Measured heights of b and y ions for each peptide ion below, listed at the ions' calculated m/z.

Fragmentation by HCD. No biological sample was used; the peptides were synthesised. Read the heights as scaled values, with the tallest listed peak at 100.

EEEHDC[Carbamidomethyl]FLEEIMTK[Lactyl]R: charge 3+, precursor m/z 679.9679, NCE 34
607.323 : 100 = y4
476.283 : 50 = y3
720.407 : 44 = y5
849.450 : 39 = y6
978.492 : 31 = y7
175.119 : 19 = y1
375.235 : 10 = y2
259.092 : 9 = b2
640.221 : 7 = b5
304.165 : 7 = y4(2+)
525.194 : 5 = b4
1091.577 : 4 = y8
263.101 : 3 = b4(2+)
360.707 : 2 = y5(2+)

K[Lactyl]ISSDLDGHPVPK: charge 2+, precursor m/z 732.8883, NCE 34
1151.569 : 100 = y11
244.166 : 58 = y2
440.287 : 25 = y4
314.207 : 21 = b2
1264.653 : 15 = y12
401.239 : 15 = b3
1064.537 : 14 = y10
634.367 : 12 = y6
147.113 : 12 = y1
862.478 : 11 = y8
1025.490 : 9 = b9
749.394 : 9 = y7
1221.611 : 9 = b11
977.505 : 8 = y9
576.288 : 5 = y11(2+)
603.298 : 4 = b5
1122.543 : 3 = b10
577.346 : 3 = y5

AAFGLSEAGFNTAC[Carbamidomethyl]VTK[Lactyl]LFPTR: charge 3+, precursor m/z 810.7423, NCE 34
520.288 : 100 = y4
373.219 : 95 = y3
934.536 : 79 = y7
633.372 : 63 = y5
1033.604 : 37 = y8
833.488 : 35 = y6
175.119 : 24 = y1
347.171 : 15 = b4
460.255 : 13 = b5
1166.548 : 11 = b12
951.457 : 8 = b10
747.367 : 7 = b8
804.389 : 6 = b9
676.330 : 6 = b7
276.167 : 6 = y2
1065.500 : 6 = b11
290.150 : 5 = b3
143.081 : 5 = b2
467.771 : 4 = y7(2+)
1237.585 : 4 = b13
547.287 : 3 = b6
417.248 : 2 = y6(2+)
1683.852 : 1 = y14

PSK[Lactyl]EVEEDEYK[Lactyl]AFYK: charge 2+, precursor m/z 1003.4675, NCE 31
514.251 : 100 = b4
1393.616 : 65 = y10
528.282 : 58 = y4
310.176 : 51 = y2
613.319 : 50 = b5
457.245 : 48 = y3
1492.684 : 47 = y11
1264.573 : 43 = y9
385.208 : 42 = b3
147.113 : 28 = y1
728.398 : 26 = y5
742.362 : 25 = b6
891.461 : 25 = y6
986.431 : 22 = b8
1621.727 : 20 = y12
1135.531 : 19 = y8
185.092 : 14 = b2
871.404 : 13 = b7
1020.504 : 13 = y7
1278.537 : 9 = b10
911.425 : 9 = y13(2+)
1115.474 : 9 = b9
1549.690 : 8 = b12
1478.653 : 6 = b11
1908.875 : 4 = y14
739.830 : 4 = b11(2+)
1821.843 : 4 = y13
930.415 : 2 = b14(2+)
568.269 : 2 = y8(2+)
775.349 : 1 = b12(2+)
954.941 : 1 = y14(2+)
697.312 : 1 = y10(2+)
1696.759 : 1 = b13
632.790 : 1 = y9(2+)

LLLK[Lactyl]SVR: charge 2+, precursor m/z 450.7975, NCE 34
674.420 : 100 = y5
561.336 : 43 = y4
787.504 : 27 = y6
361.219 : 20 = y3
227.175 : 18 = b2
175.119 : 18 = y1
337.713 : 7 = y5(2+)
314.207 : 5 = b5(2+)
274.187 : 3 = y2
281.171 : 1 = y4(2+)
394.255 : 1 = y6(2+)
340.259 : 1 = b3

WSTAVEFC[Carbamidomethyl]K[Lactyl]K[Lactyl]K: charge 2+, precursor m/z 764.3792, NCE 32
147.113 : 100 = y1
347.229 : 82 = y2
547.345 : 67 = y3
274.119 : 58 = b2
446.203 : 31 = b4
375.166 : 29 = b3
545.272 : 15 = b5
671.340 : 12 = y10(2+)
492.247 : 3 = y6(2+)
1082.555 : 2 = y7
1254.640 : 1 = y9

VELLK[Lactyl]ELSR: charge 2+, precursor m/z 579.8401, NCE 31
229.118 : 100 = b2
704.394 : 84 = y5
930.562 : 81 = y7
817.478 : 62 = y6
504.278 : 42 = y4
342.202 : 35 = b3
262.151 : 22 = y2
1059.604 : 19 = y8
409.243 : 17 = y6(2+)
375.235 : 16 = y3
175.119 : 12 = y1
465.785 : 10 = y7(2+)
352.701 : 9 = y5(2+)
455.286 : 3 = b4
655.403 : 1 = b5
784.445 : 1 = b6
530.306 : 1 = y8(2+)
897.529 : 1 = b7
984.561 : 1 = b8
492.784 : 1 = b8(2+)

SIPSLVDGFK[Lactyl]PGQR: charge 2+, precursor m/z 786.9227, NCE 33
976.485 : 100 = y8
861.458 : 77 = y7
457.252 : 72 = y4
1075.553 : 58 = y9
298.176 : 56 = b3
175.119 : 44 = y1
1372.722 : 32 = y12
1275.669 : 25 = y11
201.123 : 22 = b2
1188.637 : 21 = y10
657.368 : 17 = y5
686.865 : 16 = y12(2+)
804.436 : 11 = y6
360.199 : 5 = y3

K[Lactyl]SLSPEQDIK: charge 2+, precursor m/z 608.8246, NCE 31
147.113 : 100 = y1
729.378 : 72 = y6
816.410 : 71 = y7
1016.526 : 54 = y9
929.494 : 53 = y8
288.155 : 50 = b2
260.197 : 40 = y2
401.239 : 40 = b3
365.193 : 12 = y6(2+)
488.271 : 12 = b4
957.452 : 8 = b8
714.367 : 6 = b6
408.709 : 3 = y7(2+)
316.666 : 2 = y5(2+)
479.230 : 2 = b8(2+)
842.425 : 1 = b7
357.687 : 1 = b6(2+)
632.325 : 1 = y5

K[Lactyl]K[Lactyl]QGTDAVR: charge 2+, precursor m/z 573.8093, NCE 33
746.379 : 100 = y7
618.321 : 61 = y6
401.239 : 38 = b2
946.495 : 34 = y8
175.119 : 26 = y1
345.224 : 21 = y3
529.298 : 11 = b3
561.299 : 9 = y5
473.751 : 7 = y8(2+)
460.251 : 5 = y4
344.187 : 4 = b5(2+)

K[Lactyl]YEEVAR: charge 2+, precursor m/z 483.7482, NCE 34
603.310 : 100 = y5
766.373 : 79 = y6
474.267 : 26 = y4
175.119 : 17 = y1
345.224 : 15 = y3
246.156 : 8 = y2
364.187 : 8 = b2
493.229 : 7 = b3
622.272 : 1 = b4
721.340 : 1 = b5
383.690 : 1 = y6(2+)

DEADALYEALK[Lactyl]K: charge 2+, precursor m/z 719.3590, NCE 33
245.077 : 100 = b2
823.456 : 61 = y6
347.229 : 52 = y2
531.350 : 29 = y4
936.540 : 28 = y7
147.113 : 27 = y1
1122.604 : 25 = y9
660.393 : 25 = y5
431.141 : 22 = b4
316.114 : 21 = b3
460.313 : 18 = y3
502.178 : 17 = b5
1007.577 : 14 = y8
1193.641 : 12 = y10